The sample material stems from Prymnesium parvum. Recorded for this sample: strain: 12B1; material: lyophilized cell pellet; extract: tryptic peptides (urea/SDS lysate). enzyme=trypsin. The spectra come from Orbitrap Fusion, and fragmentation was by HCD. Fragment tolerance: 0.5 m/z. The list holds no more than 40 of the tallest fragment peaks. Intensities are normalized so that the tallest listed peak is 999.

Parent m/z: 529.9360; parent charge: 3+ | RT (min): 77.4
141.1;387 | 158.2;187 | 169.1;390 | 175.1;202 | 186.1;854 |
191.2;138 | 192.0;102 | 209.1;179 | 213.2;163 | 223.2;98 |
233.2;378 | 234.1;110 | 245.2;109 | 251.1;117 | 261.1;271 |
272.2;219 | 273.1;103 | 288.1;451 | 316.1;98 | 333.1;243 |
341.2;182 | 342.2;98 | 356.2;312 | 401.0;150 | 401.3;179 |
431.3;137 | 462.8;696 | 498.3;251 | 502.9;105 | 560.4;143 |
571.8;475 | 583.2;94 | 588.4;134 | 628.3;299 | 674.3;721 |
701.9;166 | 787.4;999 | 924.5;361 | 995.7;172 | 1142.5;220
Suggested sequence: ANFLFAHLNEQQR 99%
PTMs: none
Elemental formula: C71H106N22O20
Bond coverage: 10 of 12
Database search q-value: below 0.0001
Organism: Prymnesium parvum
Precursor neutral mass: 1586.786 Da
Stretches of unproven order: A1-N2
Assignments:
y6	787.4
b2	186.1
y5	674.3
y7++	462.8
y9++	571.8
b2-NH3	169.1
y7	924.5
y10++	628.3
y8++	498.3
b3	333.1
y9	1142.5
y1	175.1
a2 or y1-NH3	158.2
b7++	401.3
y11++	701.9
y4	560.4
y3	431.3
b3-NH3	316.1